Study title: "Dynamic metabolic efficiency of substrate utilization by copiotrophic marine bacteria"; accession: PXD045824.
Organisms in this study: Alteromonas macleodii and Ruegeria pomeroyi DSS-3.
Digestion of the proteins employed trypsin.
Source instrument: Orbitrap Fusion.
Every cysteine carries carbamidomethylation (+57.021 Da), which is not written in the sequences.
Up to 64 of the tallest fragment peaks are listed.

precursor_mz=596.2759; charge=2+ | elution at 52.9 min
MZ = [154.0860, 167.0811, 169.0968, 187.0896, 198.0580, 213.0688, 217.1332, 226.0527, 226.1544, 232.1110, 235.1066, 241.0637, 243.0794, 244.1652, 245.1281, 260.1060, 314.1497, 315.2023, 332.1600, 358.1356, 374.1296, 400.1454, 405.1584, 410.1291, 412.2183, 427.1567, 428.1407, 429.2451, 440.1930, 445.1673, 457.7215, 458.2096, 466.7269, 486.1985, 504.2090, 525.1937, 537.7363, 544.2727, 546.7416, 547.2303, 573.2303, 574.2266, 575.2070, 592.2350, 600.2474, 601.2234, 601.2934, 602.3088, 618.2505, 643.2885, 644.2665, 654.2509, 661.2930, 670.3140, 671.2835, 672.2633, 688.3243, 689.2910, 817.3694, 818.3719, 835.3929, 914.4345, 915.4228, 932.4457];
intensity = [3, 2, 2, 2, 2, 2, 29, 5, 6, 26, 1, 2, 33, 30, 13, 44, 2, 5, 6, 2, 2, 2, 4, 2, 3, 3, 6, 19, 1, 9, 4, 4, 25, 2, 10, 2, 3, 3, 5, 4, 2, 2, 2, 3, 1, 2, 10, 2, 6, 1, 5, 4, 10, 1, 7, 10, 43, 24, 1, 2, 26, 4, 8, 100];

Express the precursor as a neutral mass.
It comes to 1190.537 Da, via (m/z − 1.00728) × 2.

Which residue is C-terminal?
Lysine, i.e. K.

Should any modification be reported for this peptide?
The answer is no.

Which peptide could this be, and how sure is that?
{"VCPFSGDNAPK": "99%"}

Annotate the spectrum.
* 169.10 = internal-AP
* 217.13 = internal-PF-CO
* 226.15 = y2-H2O+
* 232.11 = a2+
* 235.11 = internal-FS
* 244.17 = y2+
* 245.13 = internal-PF
* 260.11 = b2+
* 314.15 = internal-PFS-H2O
* 315.20 = y3+
* 332.16 = internal-PFS
* 358.14 = internal-GDNA
* 374.13 = internal-SGDN
* 405.16 = internal-CPF
* 412.22 = y4-NH3+
* 429.25 = y4+
* 457.72 = y9-H2O++
* 458.21 = y9-NH3++
* 466.73 = y9++
* 504.21 = internal-PFSGD
* 537.74 = y10-H2O++
* 544.27 = y5+
* 546.74 = y10++
* 601.29 = y6+
* 618.25 = internal-PFSGDN
* 670.31 = y7-H2O+
* 688.32 = y7+
* 818.37 = y8-NH3+
* 835.39 = y8+
* 914.43 = y9-H2O+
* 915.42 = y9-NH3+
* 932.45 = y9+